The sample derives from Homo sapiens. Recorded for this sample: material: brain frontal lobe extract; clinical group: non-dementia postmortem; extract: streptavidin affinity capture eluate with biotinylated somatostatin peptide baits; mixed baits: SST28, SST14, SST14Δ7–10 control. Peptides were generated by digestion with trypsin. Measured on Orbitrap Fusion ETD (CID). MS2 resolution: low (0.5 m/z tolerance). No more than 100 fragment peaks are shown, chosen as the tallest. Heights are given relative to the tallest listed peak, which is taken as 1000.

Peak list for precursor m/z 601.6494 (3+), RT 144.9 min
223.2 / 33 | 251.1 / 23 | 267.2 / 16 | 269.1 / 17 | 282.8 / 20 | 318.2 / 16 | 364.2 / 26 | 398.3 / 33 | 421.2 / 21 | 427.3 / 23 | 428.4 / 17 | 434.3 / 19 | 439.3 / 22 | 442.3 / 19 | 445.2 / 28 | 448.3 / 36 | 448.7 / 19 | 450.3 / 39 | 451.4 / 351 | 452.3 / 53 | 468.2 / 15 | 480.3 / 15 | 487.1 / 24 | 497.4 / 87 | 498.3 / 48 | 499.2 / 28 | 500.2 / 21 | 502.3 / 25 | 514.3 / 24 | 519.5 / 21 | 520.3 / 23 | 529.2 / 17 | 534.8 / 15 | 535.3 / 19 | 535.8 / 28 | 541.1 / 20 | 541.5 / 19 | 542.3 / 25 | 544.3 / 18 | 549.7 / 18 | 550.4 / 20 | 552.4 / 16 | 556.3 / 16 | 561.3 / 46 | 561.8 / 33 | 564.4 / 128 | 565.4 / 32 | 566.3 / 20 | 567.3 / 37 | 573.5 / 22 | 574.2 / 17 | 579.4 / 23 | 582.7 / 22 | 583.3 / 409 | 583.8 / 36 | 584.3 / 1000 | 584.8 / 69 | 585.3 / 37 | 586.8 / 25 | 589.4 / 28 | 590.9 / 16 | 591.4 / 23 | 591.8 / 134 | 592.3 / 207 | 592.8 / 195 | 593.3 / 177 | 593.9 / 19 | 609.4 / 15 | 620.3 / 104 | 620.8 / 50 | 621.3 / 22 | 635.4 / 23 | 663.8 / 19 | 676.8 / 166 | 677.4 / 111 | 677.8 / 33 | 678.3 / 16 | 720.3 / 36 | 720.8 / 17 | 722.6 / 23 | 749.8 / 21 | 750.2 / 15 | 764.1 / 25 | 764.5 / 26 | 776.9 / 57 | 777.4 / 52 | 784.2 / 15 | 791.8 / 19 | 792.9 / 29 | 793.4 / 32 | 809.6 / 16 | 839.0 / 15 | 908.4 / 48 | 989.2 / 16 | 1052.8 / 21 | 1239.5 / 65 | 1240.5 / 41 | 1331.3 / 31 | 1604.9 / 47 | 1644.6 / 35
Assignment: SYLNMDAIMEAIK[iTRAQ8plex] (prob. 99%)
PTMs: an iTRAQ 8-plex tag on K13 | Molecular formula: C72[13C]7H131N18[15N]O24S2 | Bonds covered: 8 of 12 | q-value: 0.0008 | Species: Homo sapiens | Observed mass: 1801.926 Da
Annotation: 223.2: a(2), 251.1: b(2), 364.2: b(3), 398.3: b(7)++, 448.3: y(5)++, 451.4: y(1), 452.3: y(1) iso1, 520.3: b(9)++, 564.4: y(2), 565.4: y(2) iso1, 584.3: b(10)++, 592.3: b(5)-NH3, 620.3: b(11)++, 635.4: y(3), 676.8: b(12)++, 720.3: y(10)++, 764.5: y(4), 776.9: y(11)++, 908.4: b(8), 1239.5: b(11), 1240.5: b(11) iso1